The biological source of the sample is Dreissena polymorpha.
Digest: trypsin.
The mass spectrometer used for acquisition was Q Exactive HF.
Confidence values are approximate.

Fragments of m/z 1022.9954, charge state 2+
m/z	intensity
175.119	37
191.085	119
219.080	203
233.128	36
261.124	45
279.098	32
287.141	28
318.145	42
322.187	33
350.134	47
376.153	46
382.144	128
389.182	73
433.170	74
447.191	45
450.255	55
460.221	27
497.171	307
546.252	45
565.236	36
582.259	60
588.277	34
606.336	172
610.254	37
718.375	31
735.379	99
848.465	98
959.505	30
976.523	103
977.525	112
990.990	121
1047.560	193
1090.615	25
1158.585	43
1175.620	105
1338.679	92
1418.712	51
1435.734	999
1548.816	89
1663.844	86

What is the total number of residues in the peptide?
17 residues.

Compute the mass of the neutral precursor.
2043.976 Da, i.e. (m/z − 1.00728) × 2.

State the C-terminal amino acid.
Arginine [R].

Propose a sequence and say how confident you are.
1. M[Oxidation]AYDLPYQAQLEGVQFR, 99%

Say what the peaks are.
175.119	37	y1
191.085	119	a2
219.080	203	b2
233.128	36	internal-PY-CO
261.124	45	internal-PY
279.098	32	internal-YD
287.141	28	unknown
318.145	42	b3-CH4SO
322.187	33	y2
350.134	47	internal-AYD
376.153	46	unknown
382.144	128	b3
389.182	73	internal-PYQ
433.170	74	b4-CH4SO
447.191	45	unknown
450.255	55	unknown
460.221	27	internal-PYQA
497.171	307	b4
546.252	45	unknown
565.236	36	unknown
582.259	60	a5
588.277	34	internal-PYQAQ
606.336	172	y5
610.254	37	b5
718.375	31	y12²⁺
735.379	99	y6
848.465	98	y7
959.505	30	unknown
976.523	103	y8
977.525	112	y8 isotope
990.990	121	precursor-CH4SO²⁺
1047.560	193	y9
1090.615	25	unknown
1158.585	43	y10-NH3
1175.620	105	y10
1338.679	92	y11
1418.712	51	y12-NH3
1435.734	999	y12
1548.816	89	y13
1663.844	86	y14

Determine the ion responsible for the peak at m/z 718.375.
m/z 718.375 is assigned as y12²⁺, that is, the last 12 residues (PYQAQLEGVQFR), charge 2+.

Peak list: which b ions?
b2, b3, b4 and b5.